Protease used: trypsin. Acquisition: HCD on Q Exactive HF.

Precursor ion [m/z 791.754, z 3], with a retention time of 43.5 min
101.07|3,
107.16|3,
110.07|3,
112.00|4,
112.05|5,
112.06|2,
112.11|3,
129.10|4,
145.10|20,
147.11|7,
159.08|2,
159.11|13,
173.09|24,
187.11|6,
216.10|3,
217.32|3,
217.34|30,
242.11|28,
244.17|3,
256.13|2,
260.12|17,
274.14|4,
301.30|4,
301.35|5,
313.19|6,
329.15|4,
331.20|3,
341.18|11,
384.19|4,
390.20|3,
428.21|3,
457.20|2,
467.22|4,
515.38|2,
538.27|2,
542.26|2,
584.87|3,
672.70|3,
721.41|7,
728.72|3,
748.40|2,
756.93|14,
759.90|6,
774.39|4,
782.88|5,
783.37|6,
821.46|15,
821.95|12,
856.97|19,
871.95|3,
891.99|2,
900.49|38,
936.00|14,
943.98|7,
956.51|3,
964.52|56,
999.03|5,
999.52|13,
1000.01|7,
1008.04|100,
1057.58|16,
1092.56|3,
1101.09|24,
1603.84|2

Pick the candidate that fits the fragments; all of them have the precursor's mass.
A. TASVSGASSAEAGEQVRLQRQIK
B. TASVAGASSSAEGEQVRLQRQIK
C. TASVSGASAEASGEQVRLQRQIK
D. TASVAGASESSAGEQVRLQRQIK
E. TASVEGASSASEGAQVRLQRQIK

C = TASVSGASAEASGEQVRLQRQIK.

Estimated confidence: confident
Fragment matches: y19(2+) (1008.04), y18(2+) (964.52), y16(2+) (900.49), b3-H2O (242.11), y21(2+) (1101.09), b2 (173.09), a2 (145.10), y15(2+) (856.97), b3 (260.12), y20(2+) (1057.58), y14(2+) (821.46), y13(2+) (756.93), y17(2+) (936.00), int SV-CO (159.11), y19-NH3(2+) (999.52), b4-H2O (341.18), y1 (147.11), y12(2+) (721.41), int SV (187.11), y19-H2O(2+) (999.03), y1-H2O (129.10), int SVS (274.14), y9(2+) (584.87), Imm-Q (101.07), y21-NH3(2+) (1092.56), b5-H2O (428.21), int SGA (216.10), y16-NH3(2+) (891.99), int AS (159.08), int SVS-H2O (256.13)